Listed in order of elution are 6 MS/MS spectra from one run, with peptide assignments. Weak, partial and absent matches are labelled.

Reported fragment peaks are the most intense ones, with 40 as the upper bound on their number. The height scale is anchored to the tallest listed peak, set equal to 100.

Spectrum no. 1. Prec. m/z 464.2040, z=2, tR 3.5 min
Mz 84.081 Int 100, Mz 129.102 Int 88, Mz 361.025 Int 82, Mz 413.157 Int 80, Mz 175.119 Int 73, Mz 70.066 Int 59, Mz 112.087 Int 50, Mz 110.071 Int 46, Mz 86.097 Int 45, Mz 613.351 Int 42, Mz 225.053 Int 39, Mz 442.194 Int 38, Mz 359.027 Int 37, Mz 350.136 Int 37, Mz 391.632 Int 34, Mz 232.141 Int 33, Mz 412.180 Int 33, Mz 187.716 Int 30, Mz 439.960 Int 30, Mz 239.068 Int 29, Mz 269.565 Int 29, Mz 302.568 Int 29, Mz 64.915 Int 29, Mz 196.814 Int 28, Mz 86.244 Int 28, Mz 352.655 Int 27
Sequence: no confident match

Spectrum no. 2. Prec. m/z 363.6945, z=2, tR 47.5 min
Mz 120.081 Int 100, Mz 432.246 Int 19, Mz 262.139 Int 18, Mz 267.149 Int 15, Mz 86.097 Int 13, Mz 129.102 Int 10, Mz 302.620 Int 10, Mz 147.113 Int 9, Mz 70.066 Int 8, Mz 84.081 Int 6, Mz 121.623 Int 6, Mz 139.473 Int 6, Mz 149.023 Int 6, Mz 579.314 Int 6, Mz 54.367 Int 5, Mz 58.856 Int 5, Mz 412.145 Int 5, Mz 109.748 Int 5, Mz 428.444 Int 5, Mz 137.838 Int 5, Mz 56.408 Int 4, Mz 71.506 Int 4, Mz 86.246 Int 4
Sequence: no peptide assigned

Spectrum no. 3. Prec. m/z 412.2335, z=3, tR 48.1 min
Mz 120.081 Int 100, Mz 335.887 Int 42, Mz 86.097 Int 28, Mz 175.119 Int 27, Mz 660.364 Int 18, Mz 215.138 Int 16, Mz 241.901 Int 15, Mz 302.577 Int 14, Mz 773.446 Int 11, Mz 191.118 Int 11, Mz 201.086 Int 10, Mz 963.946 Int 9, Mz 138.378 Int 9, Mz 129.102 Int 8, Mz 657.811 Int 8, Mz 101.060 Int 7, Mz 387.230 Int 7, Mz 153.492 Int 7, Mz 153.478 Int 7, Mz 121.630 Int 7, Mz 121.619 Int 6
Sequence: none found

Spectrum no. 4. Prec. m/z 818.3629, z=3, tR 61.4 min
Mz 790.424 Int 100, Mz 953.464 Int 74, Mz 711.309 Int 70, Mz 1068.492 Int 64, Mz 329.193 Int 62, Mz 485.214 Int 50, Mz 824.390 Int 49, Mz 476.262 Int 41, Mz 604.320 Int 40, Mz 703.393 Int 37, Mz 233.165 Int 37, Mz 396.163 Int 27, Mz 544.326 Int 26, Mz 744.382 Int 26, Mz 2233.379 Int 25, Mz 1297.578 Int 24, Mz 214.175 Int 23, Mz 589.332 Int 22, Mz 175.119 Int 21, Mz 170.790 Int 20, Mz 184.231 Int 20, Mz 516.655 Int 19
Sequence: unidentified

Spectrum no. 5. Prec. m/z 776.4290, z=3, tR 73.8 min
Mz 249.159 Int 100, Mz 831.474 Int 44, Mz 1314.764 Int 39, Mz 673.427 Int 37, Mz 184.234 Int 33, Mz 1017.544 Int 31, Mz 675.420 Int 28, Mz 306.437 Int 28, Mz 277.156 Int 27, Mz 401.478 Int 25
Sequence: LYQFNPHLLQAETVTNVLVK - low
Fragment ions:
Mz 249.159 Int 100 <a(2)+>, Mz 831.474 Int 44 <y(15)++>, Mz 1314.764 Int 39 <y(12)+>, Mz 673.427 Int 37 <y(6)+>, Mz 184.234 Int 33 <none>, Mz 1017.544 Int 31 <y(18)-NH3++>, Mz 675.420 Int 28 <none>, Mz 306.437 Int 28 <none>, Mz 277.156 Int 27 <b(2)+>, Mz 401.478 Int 25 <none>

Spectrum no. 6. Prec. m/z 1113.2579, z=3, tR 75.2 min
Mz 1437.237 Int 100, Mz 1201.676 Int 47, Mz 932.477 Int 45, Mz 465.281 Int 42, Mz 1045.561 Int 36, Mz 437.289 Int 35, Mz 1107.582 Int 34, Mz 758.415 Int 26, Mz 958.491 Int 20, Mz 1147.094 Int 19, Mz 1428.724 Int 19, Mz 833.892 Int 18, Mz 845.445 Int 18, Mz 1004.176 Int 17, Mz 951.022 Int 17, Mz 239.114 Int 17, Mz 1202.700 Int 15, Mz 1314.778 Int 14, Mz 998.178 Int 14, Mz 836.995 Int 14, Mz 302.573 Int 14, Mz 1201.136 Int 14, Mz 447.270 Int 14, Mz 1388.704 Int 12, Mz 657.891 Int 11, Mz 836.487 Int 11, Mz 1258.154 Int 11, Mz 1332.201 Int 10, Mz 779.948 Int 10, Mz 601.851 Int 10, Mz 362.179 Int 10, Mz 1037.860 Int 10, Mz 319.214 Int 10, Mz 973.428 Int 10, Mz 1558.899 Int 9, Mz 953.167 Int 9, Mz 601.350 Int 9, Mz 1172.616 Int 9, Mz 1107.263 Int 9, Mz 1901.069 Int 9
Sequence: none found

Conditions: The sample was prepared from Aspergillus brasiliensis CBS 101740. Conditions of this sample: strain: CBS 101740; material: conidia; treatment: pulsed light; dose: 1.24 J/cm2. Proteolysis was carried out with trypsin. Instrument | Q Exactive HF.